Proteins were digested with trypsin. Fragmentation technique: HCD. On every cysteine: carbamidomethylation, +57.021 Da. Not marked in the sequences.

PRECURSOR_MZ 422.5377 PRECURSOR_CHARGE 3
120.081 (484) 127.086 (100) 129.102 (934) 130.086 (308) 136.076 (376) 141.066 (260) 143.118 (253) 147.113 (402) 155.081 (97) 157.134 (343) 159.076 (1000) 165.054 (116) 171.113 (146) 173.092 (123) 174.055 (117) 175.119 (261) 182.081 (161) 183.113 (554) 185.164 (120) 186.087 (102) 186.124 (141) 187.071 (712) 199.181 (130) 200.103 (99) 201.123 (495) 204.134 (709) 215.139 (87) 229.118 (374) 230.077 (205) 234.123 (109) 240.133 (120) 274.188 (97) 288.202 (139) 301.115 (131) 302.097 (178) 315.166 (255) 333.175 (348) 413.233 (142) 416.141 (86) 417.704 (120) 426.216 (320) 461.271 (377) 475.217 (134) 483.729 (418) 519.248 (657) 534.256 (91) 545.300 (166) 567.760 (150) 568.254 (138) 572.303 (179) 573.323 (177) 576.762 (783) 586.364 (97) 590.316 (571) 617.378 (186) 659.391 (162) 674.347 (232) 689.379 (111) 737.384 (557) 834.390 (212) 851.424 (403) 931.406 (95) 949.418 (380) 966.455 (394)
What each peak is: 120.081 -> imm F, 129.102 -> y1-H2O, 130.086 -> y1-NH3, 147.113 -> y1, 159.076 -> DA-CO internal, 186.124 -> y2-H2O, 187.071 -> DA internal, 201.123 -> a2, 204.134 -> y2, 229.118 -> b2, 230.077 -> DN internal, 301.115 -> ADN internal, 302.097 -> DAD internal, 315.166 -> y3-H2O, 333.175 -> y3, 416.141 -> DADN internal, 417.704 -> y7-NH3^2, 426.216 -> y7^2, 461.271 -> y4, 475.217 -> y8-NH3^2, 483.729 -> y8^2, 519.248 -> y9^2, 534.256 -> FEKE internal, 567.760 -> y10-H2O^2, 568.254 -> y10-NH3^2, 572.303 -> y5-H2O, 576.762 -> y10^2, 590.316 -> y5, 737.384 -> y6, 834.390 -> y7-NH3, 851.424 -> y7, 949.418 -> y8-NH3, 966.455 -> y8
Putative peptide: LDADNFEKEGK
Certainty: 99%
Mods: none
Chemical formula: C54H84N14O21
Mass error: -1.8 ppm
Share of listed intensity explained: 71%
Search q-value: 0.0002